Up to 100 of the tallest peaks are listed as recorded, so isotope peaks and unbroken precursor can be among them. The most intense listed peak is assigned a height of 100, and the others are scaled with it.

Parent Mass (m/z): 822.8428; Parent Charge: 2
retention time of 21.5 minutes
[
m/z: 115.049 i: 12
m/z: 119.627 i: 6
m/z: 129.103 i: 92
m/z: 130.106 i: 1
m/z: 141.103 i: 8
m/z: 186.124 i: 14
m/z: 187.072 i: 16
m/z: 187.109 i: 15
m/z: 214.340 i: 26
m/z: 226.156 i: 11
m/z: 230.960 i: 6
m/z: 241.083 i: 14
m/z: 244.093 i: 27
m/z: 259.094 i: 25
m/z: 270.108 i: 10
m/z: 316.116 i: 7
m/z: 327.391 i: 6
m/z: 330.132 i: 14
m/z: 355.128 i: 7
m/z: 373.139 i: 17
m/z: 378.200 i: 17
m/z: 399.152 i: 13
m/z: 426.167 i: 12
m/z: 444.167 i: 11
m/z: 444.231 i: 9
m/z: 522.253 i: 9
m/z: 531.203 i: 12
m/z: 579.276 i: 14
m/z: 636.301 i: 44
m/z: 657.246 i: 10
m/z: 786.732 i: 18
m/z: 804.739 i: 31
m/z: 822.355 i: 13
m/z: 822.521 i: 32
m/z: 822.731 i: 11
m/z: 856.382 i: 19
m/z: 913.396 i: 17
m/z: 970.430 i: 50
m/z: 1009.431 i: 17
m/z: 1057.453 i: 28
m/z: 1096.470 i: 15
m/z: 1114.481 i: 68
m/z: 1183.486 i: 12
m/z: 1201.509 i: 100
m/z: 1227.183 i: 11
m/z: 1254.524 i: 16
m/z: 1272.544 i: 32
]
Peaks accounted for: y4 (378.200), y6 +GS (522.253), y7 +G (579.276), y8 +G (636.301), y10 +GY (856.382), y11 +G (913.396), y12 +G (970.430), y13 +S (1057.453), y14 +G (1114.481), y15 +S (1201.509), y16 +A (1272.544), b2 +GG (115.049), b3 +E (244.093), b4 +E (373.139), b5 +A (444.167), b6 +S (531.203), y14-H2O (1096.470), y15-H2O (1183.486), y16-H2O (1254.524), b4-H2O (355.128), b5-H2O (426.167), b8-H2O (657.246), GK internal (186.124), GE internal (187.072), EE-H2O internal (241.083), EE internal (259.094), GEE internal (316.116), EEA internal (330.132)
Assignment: GGEEASGSGGGYGGGSGKSS (0.99)
PTMs: none | Chemical formula: C63H97N21O31 | Calculated mass: 1643.6659 Da | Precursor mass error: +3.1 ppm | Backbone bonds with an ion: 13 of 19 | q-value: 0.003 | From protein: Keratin, type I cytoskeletal 9 (KRT9, P35527) | Location: 602-621 | Organism: Homo sapiens | Order taken from the database: G11-Y12, G15-S16, G17-S20

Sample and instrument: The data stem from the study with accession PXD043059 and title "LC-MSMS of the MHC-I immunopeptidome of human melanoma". The origin of the sample is Homo sapiens. The sample: extract: MHC class I immunoprecipitated peptides. Take into account that no protease digestion was applied to these peptides. Recorded on orbitrap.